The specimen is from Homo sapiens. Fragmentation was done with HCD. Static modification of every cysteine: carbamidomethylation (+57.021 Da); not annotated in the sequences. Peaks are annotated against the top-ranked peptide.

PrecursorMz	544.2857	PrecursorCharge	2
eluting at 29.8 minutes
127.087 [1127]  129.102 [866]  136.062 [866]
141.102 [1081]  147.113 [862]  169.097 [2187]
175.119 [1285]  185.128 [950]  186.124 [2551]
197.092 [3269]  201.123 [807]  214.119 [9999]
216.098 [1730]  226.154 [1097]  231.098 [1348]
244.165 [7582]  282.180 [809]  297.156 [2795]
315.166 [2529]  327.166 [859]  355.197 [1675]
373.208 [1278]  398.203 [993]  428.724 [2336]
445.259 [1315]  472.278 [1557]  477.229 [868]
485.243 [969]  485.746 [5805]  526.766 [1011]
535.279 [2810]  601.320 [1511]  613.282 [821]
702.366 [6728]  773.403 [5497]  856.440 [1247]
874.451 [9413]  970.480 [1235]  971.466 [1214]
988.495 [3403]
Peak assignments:
m/z 129.102: y1-H2O
m/z 147.113: y1
m/z 186.124: a2
m/z 197.092: b2-NH3
m/z 214.119: b2
m/z 216.098: internal-NT
m/z 226.154: y2-H2O
m/z 231.098: internal-TE
m/z 244.165: y2
m/z 297.156: b3-H2O
m/z 315.166: b3
m/z 355.197: y3-H2O
m/z 373.208: y3
m/z 428.724: y8-H2O^2+
m/z 472.278: y4
m/z 485.746: y9-H2O^2+
m/z 535.279: parent-H2O^2+
m/z 601.320: y5
m/z 702.366: y6
m/z 773.403: y7
m/z 856.440: y8-H2O
m/z 874.451: y8
m/z 970.480: y9-H2O
m/z 971.466: y9-NH3
m/z 988.495: y9
Leading candidate: VNTATEVEPK
Reliability: very strong, 99%
Modified residues: none | Calculated mass: 1086.5557 Da | Error: +1.1 ppm | Intensity explained: 83% | Precursor neutral mass: 1086.557 Da | Order not fixed by the main ion series: none